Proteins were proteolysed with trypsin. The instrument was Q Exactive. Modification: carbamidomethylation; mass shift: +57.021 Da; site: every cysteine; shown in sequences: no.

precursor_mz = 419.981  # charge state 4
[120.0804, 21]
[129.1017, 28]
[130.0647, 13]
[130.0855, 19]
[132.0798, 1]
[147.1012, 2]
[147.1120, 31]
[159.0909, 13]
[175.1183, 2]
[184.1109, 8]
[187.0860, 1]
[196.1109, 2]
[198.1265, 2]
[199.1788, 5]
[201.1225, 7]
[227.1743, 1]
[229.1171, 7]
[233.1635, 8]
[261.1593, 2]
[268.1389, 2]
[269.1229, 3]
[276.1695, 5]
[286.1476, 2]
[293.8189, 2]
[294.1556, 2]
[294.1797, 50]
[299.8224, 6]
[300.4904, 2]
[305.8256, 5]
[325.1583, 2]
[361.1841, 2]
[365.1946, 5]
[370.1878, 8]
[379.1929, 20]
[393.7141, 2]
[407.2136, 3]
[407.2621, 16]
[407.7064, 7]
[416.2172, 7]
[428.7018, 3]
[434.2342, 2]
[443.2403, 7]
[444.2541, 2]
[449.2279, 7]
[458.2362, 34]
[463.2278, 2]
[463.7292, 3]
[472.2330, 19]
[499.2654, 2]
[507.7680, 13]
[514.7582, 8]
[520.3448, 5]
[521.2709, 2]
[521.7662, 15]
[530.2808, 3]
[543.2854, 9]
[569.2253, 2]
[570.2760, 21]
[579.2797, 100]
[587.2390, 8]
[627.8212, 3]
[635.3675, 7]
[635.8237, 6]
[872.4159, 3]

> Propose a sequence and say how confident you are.
ERGEDK(me3)WVDLIFK - strong, 90%

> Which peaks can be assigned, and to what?
120.0804: F immonium, 129.1017: y1-H2O, 130.0855: y1-NH3, 147.1120: y1, 159.0909: W immonium, 199.1788: internal LI-CO, 201.1225: internal DL-CO, 227.1743: internal LI, 229.1171: internal DL, 233.1635: internal IF-CO, 261.1593: internal IF, 268.1389: b2-H2O, 269.1229: b2-NH3, 276.1695: y2-H2O, 286.1476: b2, 294.1797: y2, 325.1583: b3-H2O, 370.1878: b6-H2O(2+), 379.1929: b6(2+), 407.2621: y3, 463.2278: b7-H2O(2+), 472.2330: b7(2+), 520.3448: y4, 521.7662: b8(2+), 569.2253: b5-H2O, 570.2760: b9-H2O(2+), 579.2797: b9(2+), 587.2390: b5, 635.3675: y5, 635.8237: b10(2+)

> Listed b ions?
b2, b5, b6, b7, b8, b9 and b10.

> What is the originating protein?
Elongation factor Tu (tufA, G9FI86), residues 189 to 201.

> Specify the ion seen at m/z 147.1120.
Peak at m/z 147.1120, assigned y1: the last residue (K), charge 1+.

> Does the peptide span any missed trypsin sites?
1; cleavage was missed after R2.